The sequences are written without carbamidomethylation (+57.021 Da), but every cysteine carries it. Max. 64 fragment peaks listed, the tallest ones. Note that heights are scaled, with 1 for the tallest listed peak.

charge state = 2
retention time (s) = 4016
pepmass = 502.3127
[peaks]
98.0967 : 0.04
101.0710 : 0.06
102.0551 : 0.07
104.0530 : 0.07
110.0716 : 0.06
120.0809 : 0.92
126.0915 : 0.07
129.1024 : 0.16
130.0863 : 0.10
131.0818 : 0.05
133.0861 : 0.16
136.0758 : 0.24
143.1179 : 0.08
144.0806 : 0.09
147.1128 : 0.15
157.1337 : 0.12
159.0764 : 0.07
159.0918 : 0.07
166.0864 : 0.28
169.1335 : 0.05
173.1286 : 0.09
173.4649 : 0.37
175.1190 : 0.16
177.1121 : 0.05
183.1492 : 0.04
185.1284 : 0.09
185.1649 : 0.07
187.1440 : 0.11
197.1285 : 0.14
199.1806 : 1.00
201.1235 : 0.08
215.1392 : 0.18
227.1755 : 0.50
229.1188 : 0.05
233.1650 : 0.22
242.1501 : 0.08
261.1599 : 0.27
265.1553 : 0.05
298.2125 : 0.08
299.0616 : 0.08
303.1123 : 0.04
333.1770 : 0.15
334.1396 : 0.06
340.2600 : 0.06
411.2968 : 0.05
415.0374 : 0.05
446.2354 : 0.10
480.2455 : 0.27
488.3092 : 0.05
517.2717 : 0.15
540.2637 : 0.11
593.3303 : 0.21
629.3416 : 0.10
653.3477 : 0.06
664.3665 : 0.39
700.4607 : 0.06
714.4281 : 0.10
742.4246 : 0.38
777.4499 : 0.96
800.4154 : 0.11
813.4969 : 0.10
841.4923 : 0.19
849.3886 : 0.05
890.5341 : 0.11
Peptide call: LLLAIFGEK (confidence 0.99)
Modified residues: none | Molecular formula: C49H82N10O12 | Bonds covered: 7 of 8 | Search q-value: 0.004
Fragment annotation:
102.0551: imm(E)
120.0809: imm(F)
129.1024: y1-H2O+
130.0863: y1-NH3+
147.1128: y1+
157.1337: internal LA-CO
185.1284: internal LA
199.1806: a2+
227.1755: b2+
233.1650: internal IF-CO
261.1599: internal IF
298.2125: internal LLA
333.1770: y3+
334.1396: internal FGE
340.2600: b3+
411.2968: b4+
480.2455: y4+
593.3303: y5+
664.3665: y6+
777.4499: y7+
890.5341: y8+

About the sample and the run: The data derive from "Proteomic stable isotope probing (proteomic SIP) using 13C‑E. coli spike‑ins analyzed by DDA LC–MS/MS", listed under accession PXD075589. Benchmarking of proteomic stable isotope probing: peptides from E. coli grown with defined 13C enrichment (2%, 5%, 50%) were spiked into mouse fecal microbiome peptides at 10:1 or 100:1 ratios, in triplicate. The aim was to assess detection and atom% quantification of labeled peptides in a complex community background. Fecal and culture pellets lysed in SDS/DTT with sonication, TCA/acetone precipitation, urea resolubilisation, iodoacetamide alkylation, FASP trypsin digestion, desalting; spike-in mixes analysed by nanoLC-MS/MS (XSelect CSH C18) on Orbitrap Fusion in DDA mode. Sample conditions: organism: mouse gut microbiome with Escherichia coli spike-in; material: feces peptides spiked with E. coli peptides; treatment: 13C-labeled E. coli peptide spike-in; dose: 2 atom% 13C. Protease used: trypsin. Note that the data were acquired on Orbitrap Fusion with HCD fragmentation.